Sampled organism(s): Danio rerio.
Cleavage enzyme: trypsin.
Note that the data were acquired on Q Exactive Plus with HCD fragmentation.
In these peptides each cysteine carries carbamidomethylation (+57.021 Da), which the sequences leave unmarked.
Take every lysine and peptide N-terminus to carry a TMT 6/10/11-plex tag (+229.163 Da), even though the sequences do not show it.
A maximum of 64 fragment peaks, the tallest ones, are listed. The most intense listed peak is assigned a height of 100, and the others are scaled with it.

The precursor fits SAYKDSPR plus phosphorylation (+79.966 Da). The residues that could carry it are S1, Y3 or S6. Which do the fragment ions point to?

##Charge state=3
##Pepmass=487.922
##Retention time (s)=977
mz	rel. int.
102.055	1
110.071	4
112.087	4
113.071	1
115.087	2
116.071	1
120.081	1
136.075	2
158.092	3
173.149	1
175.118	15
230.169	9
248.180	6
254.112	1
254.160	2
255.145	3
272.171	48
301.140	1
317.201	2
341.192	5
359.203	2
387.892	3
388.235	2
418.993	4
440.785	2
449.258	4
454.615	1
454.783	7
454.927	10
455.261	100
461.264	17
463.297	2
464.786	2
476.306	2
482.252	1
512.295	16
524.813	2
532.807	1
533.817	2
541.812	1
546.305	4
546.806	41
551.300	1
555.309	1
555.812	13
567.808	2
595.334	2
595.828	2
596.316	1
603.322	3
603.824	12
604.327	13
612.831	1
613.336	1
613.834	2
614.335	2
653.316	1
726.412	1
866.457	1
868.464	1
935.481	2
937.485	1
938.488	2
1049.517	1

So it is S6: SAYKDS(ph)PR. The ions b4++ at 454.783, b5++ at 512.295 and b3 at 551.300 fit S6 and not Y3. b1 at 317.201, b4++ at 454.783 and b5++ at 512.295 will fit S6 but will not fit S1.

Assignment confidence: near certain
Labelled peaks: 175.118 [y1], 272.171 [y2], 317.201 [b1], 388.235 [b2], 551.300 [b3], 454.783 [b4++], 512.295 [b5++], 158.092 [y1-NH3], 254.160 [y2-H2O], 255.145 [y2-NH3], 341.192 [y3-H3PO4], 546.806 [b6-H3PO4++], 595.334 [b7-H3PO4++], 455.261 [parent-H3PO4+++], 112.087 [Imm-R-NH3], 136.075 [Imm-Y], 230.169 [whole tag]